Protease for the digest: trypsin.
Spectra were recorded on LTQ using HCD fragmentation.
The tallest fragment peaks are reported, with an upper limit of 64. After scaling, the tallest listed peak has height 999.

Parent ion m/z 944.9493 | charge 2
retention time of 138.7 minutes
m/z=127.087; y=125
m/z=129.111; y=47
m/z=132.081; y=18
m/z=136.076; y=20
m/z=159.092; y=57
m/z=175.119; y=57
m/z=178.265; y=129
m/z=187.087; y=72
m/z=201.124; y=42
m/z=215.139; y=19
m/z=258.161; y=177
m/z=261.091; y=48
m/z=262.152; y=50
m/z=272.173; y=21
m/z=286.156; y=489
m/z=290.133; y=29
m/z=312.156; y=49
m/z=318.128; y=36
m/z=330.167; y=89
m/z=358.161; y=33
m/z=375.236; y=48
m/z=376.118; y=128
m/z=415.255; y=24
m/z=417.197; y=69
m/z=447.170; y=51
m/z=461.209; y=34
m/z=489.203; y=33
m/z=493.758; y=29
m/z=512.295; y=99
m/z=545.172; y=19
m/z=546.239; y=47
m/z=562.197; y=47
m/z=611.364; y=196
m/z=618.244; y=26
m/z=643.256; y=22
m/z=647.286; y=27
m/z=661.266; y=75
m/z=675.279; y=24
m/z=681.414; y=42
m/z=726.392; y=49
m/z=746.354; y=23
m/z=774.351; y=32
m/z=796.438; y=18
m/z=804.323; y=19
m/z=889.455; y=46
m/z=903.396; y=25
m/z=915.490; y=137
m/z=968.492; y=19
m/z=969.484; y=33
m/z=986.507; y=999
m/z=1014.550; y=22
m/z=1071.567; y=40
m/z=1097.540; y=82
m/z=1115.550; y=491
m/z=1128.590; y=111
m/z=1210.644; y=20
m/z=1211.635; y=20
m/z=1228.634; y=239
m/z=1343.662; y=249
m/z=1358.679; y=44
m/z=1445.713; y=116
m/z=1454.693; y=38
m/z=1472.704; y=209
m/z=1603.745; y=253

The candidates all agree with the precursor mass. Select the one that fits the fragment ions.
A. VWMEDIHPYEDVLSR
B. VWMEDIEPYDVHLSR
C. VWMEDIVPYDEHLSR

B. Matches (b and y ions) = 13 for A, 20 for B and 14 for C.

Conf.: near certain
Fragment ions: imm(Y) (136.076), imm(W) (159.092), y1 (175.119), internal-LS (201.124), a2 (258.161), internal-ME (261.091), y2 (262.152), b2 (286.156), internal-WM-CO (290.133), internal-WM (318.128), internal-EDI (358.161), y3 (375.236), internal-MED (376.118), b3 (417.197), internal-WME (447.170), internal-MEDI (489.203), y8²⁺ (493.758), y4 (512.295), b4 (546.239), internal-WMED (562.197), y5 (611.364), b5-H2O (643.256), b5 (661.266), y6 (726.392), a6 (746.354), b6 (774.351), y7 (889.455), b7 (903.396), y8-H2O (968.492), y8-NH3 (969.484), y8 (986.507), y9-H2O (1097.540), y9 (1115.550), y10 (1228.634), y11 (1343.662), y12-H2O (1454.693), y12 (1472.704), y13 (1603.745)